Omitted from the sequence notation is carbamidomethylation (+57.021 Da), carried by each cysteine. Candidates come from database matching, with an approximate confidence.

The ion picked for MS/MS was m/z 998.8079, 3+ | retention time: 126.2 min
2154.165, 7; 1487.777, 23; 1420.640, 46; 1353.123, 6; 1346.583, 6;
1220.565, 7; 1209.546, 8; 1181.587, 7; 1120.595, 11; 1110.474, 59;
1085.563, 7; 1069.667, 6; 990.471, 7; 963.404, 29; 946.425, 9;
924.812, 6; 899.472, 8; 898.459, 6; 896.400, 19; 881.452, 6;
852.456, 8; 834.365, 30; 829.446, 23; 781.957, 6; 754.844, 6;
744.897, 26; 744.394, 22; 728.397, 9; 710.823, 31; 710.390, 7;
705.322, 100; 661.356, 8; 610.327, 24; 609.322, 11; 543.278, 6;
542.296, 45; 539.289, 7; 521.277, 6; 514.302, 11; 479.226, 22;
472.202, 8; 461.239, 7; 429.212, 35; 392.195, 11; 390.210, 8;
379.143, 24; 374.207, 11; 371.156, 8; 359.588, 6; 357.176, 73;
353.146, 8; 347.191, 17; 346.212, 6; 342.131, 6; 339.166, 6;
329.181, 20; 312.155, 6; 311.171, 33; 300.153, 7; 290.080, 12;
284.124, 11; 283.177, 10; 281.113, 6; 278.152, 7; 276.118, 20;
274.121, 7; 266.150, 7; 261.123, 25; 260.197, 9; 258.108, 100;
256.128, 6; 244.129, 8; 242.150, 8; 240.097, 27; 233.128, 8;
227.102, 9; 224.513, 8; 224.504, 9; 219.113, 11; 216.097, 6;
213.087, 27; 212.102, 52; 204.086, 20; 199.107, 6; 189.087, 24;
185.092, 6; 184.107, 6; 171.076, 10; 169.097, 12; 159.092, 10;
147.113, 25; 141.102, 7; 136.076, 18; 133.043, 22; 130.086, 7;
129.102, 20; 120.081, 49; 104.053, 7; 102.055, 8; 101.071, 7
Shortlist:
1. STSVPAPYISVTPDASPNVFEEPESNMK picked at isotope +1 - 90%
Calculated mass: 2992.4012 Da
Matched intensity: 64%
Cleavages seen: 14 of 27
Protein: E3 ubiquitin-protein ligase MYCBP2 (MYCBP2, O75592)
Location: 3424-3451
Protein's organism: Homo sapiens
Neutral mass: 2993.402 Da (M+1 peak)
What each peak is: 147.113 y1, 278.152 y2, 392.195 y3, 479.226 y4, 705.322 y6, 834.365 y7, 963.404 y8, 1110.474 y9, 1209.546 y10, 1420.640 y12, 710.823 y12 2+, 946.425 y17 2+, 189.087 b2, 276.118 b3, 543.278 b6, 129.102 y1-H2O, 130.086 y1-NH3, 261.123 y2-NH3, 171.076 b2-H2O, 258.108 b3-H2O, 357.176 b4-H2O, 898.459 b9-H2O, 141.102 internal PA-CO, 169.097 internal PA, 184.107 internal PN-CO, 185.092 internal SP, 199.107 internal TP, 212.102 internal PN, 213.087 internal PD, 227.102 internal EP, 256.128 internal ASP, 266.150 internal PAP, 284.124 internal PDA, 311.171 internal PNV, 371.156 internal PDAS, 374.207 internal PYI, 429.212 internal PAPY, 461.239 internal PYIS, 542.296 internal PAPYI, 661.356 internal PYISVT, 102.055 Imm-E, 104.053 Imm-M, 120.081 Imm-F, 136.076 Imm-Y

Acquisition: This one is from Homo sapiens. Recorded for this sample: method: strong cation exchange fractionation; extract: strong cation exchange peptide fraction; fraction: SCX fraction 3. Digestion enzyme: trypsin. The fragments were produced by HCD.